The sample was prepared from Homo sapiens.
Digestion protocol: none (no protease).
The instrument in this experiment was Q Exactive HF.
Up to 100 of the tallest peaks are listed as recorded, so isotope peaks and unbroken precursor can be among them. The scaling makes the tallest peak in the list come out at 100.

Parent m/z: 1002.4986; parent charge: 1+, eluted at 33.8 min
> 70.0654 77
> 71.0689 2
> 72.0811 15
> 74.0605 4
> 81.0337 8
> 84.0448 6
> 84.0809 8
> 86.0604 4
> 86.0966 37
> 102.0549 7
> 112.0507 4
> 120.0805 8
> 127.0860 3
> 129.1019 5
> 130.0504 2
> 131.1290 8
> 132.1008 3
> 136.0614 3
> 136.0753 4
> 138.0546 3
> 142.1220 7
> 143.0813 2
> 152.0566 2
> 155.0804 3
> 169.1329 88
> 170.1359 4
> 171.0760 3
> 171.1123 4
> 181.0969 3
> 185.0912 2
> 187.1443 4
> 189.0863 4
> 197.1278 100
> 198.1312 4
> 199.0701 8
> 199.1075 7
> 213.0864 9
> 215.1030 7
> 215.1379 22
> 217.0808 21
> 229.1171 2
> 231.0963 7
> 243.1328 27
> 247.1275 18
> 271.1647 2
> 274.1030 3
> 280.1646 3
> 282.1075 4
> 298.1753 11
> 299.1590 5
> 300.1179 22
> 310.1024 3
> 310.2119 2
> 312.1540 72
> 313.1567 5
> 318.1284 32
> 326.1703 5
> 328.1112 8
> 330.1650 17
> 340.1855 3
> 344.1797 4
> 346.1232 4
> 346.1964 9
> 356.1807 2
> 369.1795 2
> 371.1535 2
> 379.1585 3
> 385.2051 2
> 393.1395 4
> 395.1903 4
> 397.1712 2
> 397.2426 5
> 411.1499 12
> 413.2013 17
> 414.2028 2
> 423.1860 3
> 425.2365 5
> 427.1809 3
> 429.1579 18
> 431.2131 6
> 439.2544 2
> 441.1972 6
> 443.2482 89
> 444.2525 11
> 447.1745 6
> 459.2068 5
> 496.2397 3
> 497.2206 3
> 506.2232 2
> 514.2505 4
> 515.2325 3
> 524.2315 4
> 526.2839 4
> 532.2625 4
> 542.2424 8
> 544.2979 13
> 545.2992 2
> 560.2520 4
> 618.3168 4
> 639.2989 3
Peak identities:
y4: 443.2482
P immonium: 70.0654
int. PVD: 312.1540
L/I immonium: 86.0966
int. SET: 318.1284
b2: 243.1328
int. SET-H2O: 300.1179
a2: 215.1379
y2: 247.1275
int. TPVD: 413.2013
b3: 330.1650
V immonium: 72.0811
y5: 544.2979
int. TPV: 298.1753
y4 isotope: 444.2525
y3: 346.1964
b5-H2O: 542.2424
int. ESE-H2O: 328.1112
E immonium: 102.0549
b4-H2O: 441.1972
E-H2O immonium: 84.0448
a4: 431.2131
int. PVD isotope: 313.1567
b4: 459.2068
y4-H2O: 425.2365
int. ESE: 346.1232
T immonium: 74.0605
y5-H2O: 526.2839
b5: 560.2520
a5: 532.2625
b6-H2O: 639.2989
int. TPV-H2O: 280.1646
y1: 132.1008
P immonium isotope: 71.0689
y5 isotope: 545.2992
int. TPVD isotope: 414.2028
y2-H2O: 229.1171
Plausible peptides:
- IESETPVDL (confident, 99%)
PTMs: none
Elemental formula: C43H71N9O18
Calculated monoisotopic mass: 1001.4917 Da
Mass error: -0.4 ppm
Intensity explained: 55%
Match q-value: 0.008
Protein: AF4/FMR2 family member 4 (AFF4, Q9UHB7)
Protein positions: 584-592
Species: Homo sapiens
Residues whose order the peaks leave open: I1-E2